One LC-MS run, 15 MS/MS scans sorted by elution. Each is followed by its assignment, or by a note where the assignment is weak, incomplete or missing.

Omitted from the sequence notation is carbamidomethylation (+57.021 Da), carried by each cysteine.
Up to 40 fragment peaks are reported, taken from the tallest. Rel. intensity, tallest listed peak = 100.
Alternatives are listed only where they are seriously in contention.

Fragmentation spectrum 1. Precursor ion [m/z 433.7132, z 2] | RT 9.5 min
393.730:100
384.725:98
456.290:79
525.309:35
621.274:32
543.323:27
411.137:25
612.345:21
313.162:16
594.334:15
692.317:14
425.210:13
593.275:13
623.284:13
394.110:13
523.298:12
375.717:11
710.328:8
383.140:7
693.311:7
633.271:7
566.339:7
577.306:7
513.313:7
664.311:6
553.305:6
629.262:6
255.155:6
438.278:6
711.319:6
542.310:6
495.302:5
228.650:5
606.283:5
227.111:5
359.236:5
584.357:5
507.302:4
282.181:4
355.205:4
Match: SRS(ph)PLAR
Reliability: very high, 99%
Labelled peaks:
227.11	b2-NH3
228.65	y4++
282.18	internal-PLA
313.16	b3-H3PO4
359.24	y3
383.14	a3
384.73	parent-H3PO4++
394.11	b3-NH3
411.14	b3
425.21	parent-NH3++
438.28	y4-H2O
456.29	y4
523.30	b5-H3PO4
525.31	y5-H3PO4
593.28	a5
594.33	b6-H3PO4
621.27	b5
623.28	y5
664.31	a6
692.32	b6

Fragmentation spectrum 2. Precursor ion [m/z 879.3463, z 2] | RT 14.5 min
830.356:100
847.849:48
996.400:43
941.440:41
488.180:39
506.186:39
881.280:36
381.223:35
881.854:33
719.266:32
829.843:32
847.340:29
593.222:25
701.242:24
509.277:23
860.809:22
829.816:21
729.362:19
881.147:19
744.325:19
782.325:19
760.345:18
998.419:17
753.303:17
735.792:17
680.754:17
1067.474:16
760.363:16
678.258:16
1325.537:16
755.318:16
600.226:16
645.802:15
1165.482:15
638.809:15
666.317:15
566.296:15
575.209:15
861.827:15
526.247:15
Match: ADM(ox)TASGS(ph)PDYGQPHK
Reliability: high, 90%
Labelled peaks:
381.22	y3
488.18	b5-H2O
506.19	b5
509.28	y4
566.30	y5
575.21	b6-H2O
593.22	b6
719.27	b8-H3PO4
729.36	y6
830.36	parent-H3PO4++
847.34	parent-CH4SO++
847.85	parent-CH4SO++ M+1
941.44	y8
1067.47	y10-H3PO4
1165.48	y10

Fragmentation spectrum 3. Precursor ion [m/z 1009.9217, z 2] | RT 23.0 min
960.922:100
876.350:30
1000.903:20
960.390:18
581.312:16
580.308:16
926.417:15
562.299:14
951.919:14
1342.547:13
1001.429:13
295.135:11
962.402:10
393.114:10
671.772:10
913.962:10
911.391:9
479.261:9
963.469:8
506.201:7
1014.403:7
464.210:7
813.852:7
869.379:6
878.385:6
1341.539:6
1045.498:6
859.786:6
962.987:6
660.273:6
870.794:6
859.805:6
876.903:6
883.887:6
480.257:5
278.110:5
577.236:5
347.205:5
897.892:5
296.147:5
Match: S(ph)PQLATPGSSHPGEEECR
Reliability: high, 90%
Labelled peaks:
295.14	b3-H3PO4
393.11	b3
479.26	b5-H3PO4
506.20	b4
577.24	b5
580.31	b6-H3PO4
660.27	b6-H2O
813.85	y15++
869.38	y16-NH3++
876.35	y7
926.42	y17++
960.92	parent-H3PO4++
1000.90	parent-H2O++
1045.50	b11-H3PO4
1341.54	y12

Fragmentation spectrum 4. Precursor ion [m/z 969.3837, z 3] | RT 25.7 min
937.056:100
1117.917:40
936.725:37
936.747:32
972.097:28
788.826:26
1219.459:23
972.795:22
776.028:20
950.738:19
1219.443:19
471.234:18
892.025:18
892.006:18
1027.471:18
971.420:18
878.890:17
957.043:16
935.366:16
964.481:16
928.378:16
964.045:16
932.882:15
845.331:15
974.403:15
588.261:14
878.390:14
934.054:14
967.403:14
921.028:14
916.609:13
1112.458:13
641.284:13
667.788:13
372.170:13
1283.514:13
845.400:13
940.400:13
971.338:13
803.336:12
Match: FSHVDSPNSECKGEDATDDQFES(ph)PK
Reliability: low, 50%
Not ruled out: FSHVDSPNSECKGEDAT(ph)DDQFESPK [very low, 5%]
Localization is not certain.
Labelled peaks under the best match:
372.17	b3
471.23	b4
845.33	b15++
936.73	parent-H3PO4+++
937.06	parent-H3PO4+++ M+1
971.42	b9

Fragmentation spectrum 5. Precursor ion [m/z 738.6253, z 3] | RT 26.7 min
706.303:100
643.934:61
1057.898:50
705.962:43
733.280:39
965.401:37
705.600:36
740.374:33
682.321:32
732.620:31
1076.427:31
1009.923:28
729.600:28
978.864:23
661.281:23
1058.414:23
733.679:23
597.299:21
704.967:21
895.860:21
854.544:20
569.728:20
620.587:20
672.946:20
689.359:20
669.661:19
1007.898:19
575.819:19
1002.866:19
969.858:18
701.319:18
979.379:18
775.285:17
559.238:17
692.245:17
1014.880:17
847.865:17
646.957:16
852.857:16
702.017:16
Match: VSASS(ph)ENFHVGENDENQDR
Reliability: low, 50%
Not ruled out: VSAS(ph)SENFHVGENDENQDR [very low, 35%]
Localization is not certain.
Labelled peaks under the best match:
569.73	b10++
661.28	y5
705.60	y18+++
705.96	parent-H3PO4+++
732.62	parent-H2O+++
965.40	y17-H3PO4++
969.86	y16-H2O++
978.86	y16++
1057.90	y18++
1058.41	y9-H2O

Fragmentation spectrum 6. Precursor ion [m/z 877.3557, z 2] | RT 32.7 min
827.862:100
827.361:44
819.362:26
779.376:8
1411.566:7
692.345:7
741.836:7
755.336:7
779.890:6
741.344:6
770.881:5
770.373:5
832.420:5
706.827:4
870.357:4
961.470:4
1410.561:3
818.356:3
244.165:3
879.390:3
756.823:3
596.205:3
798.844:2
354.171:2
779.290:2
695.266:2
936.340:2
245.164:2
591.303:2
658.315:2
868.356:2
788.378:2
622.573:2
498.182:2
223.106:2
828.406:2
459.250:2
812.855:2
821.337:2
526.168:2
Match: S(ph)SSKGS(ph)VEEIMSQPK
Reliability: low, 50%
Not ruled out: SSS(ph)KGS(ph)VEEIMSQPK [very low, 35%]
Localization is not certain.
Labelled peaks under the best match:
244.17	y2
459.25	y4
526.17	b9++
596.21	b6-H3PO4
695.27	b7-H3PO4
706.83	y12++
741.34	y13-H2O++
741.84	y13-NH3++
832.42	y7
868.36	parent-H2O++
961.47	y8

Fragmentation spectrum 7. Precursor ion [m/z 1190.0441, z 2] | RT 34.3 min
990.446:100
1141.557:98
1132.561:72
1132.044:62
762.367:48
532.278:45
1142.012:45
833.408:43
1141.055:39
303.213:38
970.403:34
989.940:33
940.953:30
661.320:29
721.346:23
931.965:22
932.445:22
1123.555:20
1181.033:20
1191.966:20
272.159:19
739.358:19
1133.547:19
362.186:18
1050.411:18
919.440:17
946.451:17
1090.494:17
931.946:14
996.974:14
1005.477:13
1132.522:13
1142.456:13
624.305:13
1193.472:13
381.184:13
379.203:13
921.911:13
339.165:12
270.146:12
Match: SLAEPATS(ph)PGGNAEALATEGGDKR
Reliability: moderate, 65%
Not ruled out: SLAEPAT(ph)SPGGNAEALATEGGDKR [very low, 20%]
Localization is not certain.
Labelled peaks under the best match:
272.16	b3
303.21	y2
532.28	y5
661.32	y6
739.36	b8-H3PO4
762.37	y7
833.41	y8
940.95	y20-H3PO4++
989.94	y20++
1005.48	y21-H3PO4++
1141.06	parent-H3PO4++
1141.56	parent-H3PO4++ M+1
1181.03	parent-H2O++

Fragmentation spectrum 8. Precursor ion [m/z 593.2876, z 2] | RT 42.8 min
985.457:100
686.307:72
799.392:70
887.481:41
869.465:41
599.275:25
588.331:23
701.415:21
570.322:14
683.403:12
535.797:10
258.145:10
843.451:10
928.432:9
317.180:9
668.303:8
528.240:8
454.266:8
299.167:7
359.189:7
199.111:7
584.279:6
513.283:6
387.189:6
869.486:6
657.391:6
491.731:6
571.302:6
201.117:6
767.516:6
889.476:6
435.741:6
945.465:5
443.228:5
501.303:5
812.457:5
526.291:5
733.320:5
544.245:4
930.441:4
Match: SLGEISALTS(ph)K
Reliability: moderate, 75%
Not ruled out: SLGEISALT(ph)SK [very low, 20%]
Localization is not certain.
Labelled peaks under the best match:
258.15	b3
317.18	y3-H3PO4
359.19	a4
387.19	b4
501.30	y5-H3PO4
528.24	y4
584.28	parent-H2O++
588.33	y6-H3PO4
599.28	y5
668.30	y6-H2O
686.31	y6
701.42	y7-H3PO4
799.39	y7
887.48	y9-H3PO4
928.43	y8
985.46	y9

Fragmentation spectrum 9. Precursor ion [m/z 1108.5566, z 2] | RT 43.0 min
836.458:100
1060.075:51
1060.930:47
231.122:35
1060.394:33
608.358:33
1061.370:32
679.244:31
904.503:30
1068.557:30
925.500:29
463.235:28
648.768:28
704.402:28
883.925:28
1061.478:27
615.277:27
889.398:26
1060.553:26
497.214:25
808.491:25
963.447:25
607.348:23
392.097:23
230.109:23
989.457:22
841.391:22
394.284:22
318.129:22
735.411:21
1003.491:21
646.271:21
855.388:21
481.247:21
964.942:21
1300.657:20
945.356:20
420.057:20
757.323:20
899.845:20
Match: TQKPNPAVPPPLSSS(ph)PLYSR
Reliability: very low, 20%
Not ruled out: TQKPNPAVPPPLSS(ph)SPLYSR [very low, 10%]; TQKPNPAVPPPLSSSPLYS(ph)R [very low, 10%]; TQKPNPAVPPPLS(ph)SSPLYSR [very low, 10%]
Localization is not certain.
Labelled peaks under the best match:
230.11	b2
836.46	b8
889.40	y7

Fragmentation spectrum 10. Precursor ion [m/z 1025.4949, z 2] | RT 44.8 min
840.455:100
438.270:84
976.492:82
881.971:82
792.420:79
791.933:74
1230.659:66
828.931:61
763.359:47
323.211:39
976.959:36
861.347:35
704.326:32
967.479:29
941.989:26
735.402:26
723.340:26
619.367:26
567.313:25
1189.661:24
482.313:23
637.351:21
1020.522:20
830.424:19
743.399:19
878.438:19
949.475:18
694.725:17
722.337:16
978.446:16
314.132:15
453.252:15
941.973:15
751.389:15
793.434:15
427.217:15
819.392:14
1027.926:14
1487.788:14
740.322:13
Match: S(ph)PEPDTLPLAAGSDHPLPR
Reliability: very high, 99%
Labelled peaks:
314.13	internal-PDT
427.22	internal-PDTL
482.31	y4
567.31	y11++
619.37	y5
722.34	b7-H3PO4
819.39	b8-H3PO4
828.93	y16++
878.44	y8
941.99	y18++
949.48	y9
976.49	parent-H3PO4++
1020.52	y10
1230.66	y12

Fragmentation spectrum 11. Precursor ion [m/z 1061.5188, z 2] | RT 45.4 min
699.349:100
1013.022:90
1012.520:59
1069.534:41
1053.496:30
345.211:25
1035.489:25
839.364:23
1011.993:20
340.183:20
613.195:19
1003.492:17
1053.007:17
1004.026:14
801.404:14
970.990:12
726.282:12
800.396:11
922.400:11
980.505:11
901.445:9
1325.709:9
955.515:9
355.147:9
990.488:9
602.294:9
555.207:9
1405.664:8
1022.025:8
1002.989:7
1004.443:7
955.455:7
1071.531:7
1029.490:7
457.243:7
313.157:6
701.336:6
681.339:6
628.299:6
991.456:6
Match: RSS(ph)SDLITLPATTPPCPTK
Reliability: low, 45%
Not ruled out: RS(ph)SSDLITLPATTPPCPTK [very low, 30%]; RSSS(ph)DLITLPATTPPCPTK [very low, 20%]
Localization is not certain.
Labelled peaks under the best match:
345.21	y3
602.29	y5
613.20	b5
628.30	b6-H3PO4
681.34	y6-H2O
699.35	y6
726.28	b6
800.40	y7
839.36	b7
901.45	y8
922.40	b8-H2O
955.46	y9-NH3
955.52	b9-H3PO4
1012.52	parent-H3PO4++
1013.02	parent-H3PO4++ M+1
1035.49	b9-H2O
1053.01	parent-NH3++
1053.50	b9
1069.53	y10
1325.71	b13-H3PO4
1405.66	b13-H2O

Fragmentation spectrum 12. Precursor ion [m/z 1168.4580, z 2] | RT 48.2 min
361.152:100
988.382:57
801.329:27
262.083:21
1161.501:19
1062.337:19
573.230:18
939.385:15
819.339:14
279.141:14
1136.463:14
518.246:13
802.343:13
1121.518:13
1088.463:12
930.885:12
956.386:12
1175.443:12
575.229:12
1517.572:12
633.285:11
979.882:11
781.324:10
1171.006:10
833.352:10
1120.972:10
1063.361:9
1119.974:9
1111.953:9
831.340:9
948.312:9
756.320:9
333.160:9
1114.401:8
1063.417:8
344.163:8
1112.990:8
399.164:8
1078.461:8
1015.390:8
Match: M(ox)NVPETMNEVLDM(ox)S(ph)DDEVR
Reliability: high, 90%
Labelled peaks:
262.08	b2
333.16	a3
361.15	b3
573.23	internal-PETMN
633.29	y5
801.33	b7-H2O
819.34	b7
939.39	y16-H3PO4++
956.39	y16-CH4SO++
979.88	y16-NH3++
988.38	y16++
1062.34	y8
1136.46	parent-CH4SO++
1161.50	b10
1175.44	y9
1517.57	y12

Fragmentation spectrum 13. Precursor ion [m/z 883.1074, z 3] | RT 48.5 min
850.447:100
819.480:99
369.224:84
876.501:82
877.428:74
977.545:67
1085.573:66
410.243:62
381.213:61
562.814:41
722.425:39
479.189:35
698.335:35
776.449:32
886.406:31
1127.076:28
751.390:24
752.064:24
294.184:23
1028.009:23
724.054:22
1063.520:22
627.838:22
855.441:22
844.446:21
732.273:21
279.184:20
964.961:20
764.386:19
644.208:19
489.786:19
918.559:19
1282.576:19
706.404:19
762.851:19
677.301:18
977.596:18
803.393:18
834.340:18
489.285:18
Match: S(ph)PLTPEKEVGYLEFTGPPQKPPR
Reliability: moderate, 80%
Not ruled out: SPLT(ph)PEKEVGYLEFTGPPQKPPR [very low, 10%]
Localization is not certain.
Labelled peaks under the best match:
369.22	y3
381.21	b4-H3PO4
410.24	y7++
479.19	b4
489.29	y9++
489.79	y9++ M+1
562.81	y10++
722.43	y6
819.48	y7
850.45	parent-H3PO4+++
876.50	y8
877.43	parent-NH3+++
886.41	b15++
977.55	y9
1127.08	y20-NH3++

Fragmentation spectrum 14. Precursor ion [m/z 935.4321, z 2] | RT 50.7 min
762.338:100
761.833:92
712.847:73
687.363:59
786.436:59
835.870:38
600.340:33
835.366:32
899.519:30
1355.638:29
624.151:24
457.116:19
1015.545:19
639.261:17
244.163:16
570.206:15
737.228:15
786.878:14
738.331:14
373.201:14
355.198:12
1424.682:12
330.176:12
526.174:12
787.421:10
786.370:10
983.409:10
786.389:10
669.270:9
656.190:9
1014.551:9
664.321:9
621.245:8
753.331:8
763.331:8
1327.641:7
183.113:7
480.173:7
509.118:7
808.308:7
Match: VTFPS(ph)DEDIVSGAVEPK
Reliability: very high, 99%
Labelled peaks:
183.11	b2-H2O
244.16	y2
330.18	b3-H2O
355.20	y3-H2O
600.34	y6
624.15	internal-PS(ph)DED
664.32	y13-H3PO4++
687.36	y7
712.85	y14-H3PO4++
753.33	y14-NH3++
761.83	y14++
762.34	y14++ M+1
786.39	y15-H3PO4++
786.44	y8
835.37	y15++
835.87	y15++ M+1
899.52	y9
1014.55	y10
1327.64	y13-H3PO4
1424.68	y14-H3PO4

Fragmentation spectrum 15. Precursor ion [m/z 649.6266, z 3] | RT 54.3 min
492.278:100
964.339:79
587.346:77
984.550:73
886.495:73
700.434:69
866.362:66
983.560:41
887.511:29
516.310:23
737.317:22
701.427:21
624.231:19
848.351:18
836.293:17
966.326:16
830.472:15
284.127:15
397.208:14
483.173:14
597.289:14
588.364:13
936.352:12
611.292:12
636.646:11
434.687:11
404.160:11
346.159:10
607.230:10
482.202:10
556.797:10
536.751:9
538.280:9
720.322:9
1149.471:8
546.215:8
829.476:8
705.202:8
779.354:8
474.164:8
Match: GSDHS(ph)ASLEPGELAELVR
Reliability: very low, 35%
Not ruled out: GS(ph)DHSASLEPGELAELVR [very low, 30%]; GSDHSAS(ph)LEPGELAELVR [very low, 25%]
Localization is not certain.
Labelled peaks under the best match:
397.21	internal-LEPG
492.28	y9++
516.31	y4
556.80	y10++
587.35	y5
597.29	internal-PGELAE
624.23	b12++
700.43	y6
737.32	b8-H3PO4
829.48	y7
866.36	b9-H3PO4
886.50	y8
964.34	b9
983.56	y9
1149.47	b12-H3PO4

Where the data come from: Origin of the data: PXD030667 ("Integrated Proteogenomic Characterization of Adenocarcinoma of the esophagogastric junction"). Taxon: Homo sapiens. Cleavage enzyme: trypsin. Acquisition instrument: autoflex.